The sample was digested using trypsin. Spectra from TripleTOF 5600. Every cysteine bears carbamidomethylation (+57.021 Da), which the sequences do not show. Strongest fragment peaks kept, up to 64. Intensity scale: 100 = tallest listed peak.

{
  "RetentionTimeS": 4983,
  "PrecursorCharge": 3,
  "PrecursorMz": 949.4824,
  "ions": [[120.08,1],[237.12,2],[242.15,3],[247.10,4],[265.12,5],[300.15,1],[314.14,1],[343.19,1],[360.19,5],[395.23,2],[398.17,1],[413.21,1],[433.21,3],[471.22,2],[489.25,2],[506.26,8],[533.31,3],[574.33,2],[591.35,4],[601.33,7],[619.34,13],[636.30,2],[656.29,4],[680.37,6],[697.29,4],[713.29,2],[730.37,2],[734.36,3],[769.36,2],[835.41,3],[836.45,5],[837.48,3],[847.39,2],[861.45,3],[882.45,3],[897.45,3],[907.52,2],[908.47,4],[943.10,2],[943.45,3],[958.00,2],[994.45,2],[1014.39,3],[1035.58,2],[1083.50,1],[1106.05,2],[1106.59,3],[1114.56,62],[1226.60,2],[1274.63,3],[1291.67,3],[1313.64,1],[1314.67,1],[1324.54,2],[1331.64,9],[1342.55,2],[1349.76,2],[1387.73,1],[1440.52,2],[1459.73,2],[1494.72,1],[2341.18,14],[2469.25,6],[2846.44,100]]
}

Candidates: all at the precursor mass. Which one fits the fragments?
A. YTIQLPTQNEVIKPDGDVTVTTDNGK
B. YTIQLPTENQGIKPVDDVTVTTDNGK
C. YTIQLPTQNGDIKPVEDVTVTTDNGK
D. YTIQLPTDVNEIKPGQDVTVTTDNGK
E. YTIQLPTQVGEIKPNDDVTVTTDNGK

YTIQLPTDVNEIKPGQDVTVTTDNGK (D).

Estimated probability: 99%
Annotated peaks: 237.12 is a2, 247.10 is b2-H2O, 265.12 is b2, 360.19 is b3-H2O, 398.17 is int PGQD, 433.21 is y4, 506.26 is b4, 601.33 is b5-H2O, 619.34 is b5, 656.29 is int PTDVNE, 730.37 is y14++, 734.36 is y7, 835.41 is y8, 861.45 is y24+++, 908.47 is y17++, 958.00 is y18++, 1106.05 is y21-NH3++, 1106.59 is b20++, 1114.56 is y21++, 1226.60 is y23-NH3++, 1274.63 is b11, 1291.67 is y24++, 1313.64 is y13-H2O, 1331.64 is y13, 1387.73 is b12, 1459.73 is y14, 2341.18 is y22, 2469.25 is y23, 2846.44 is prec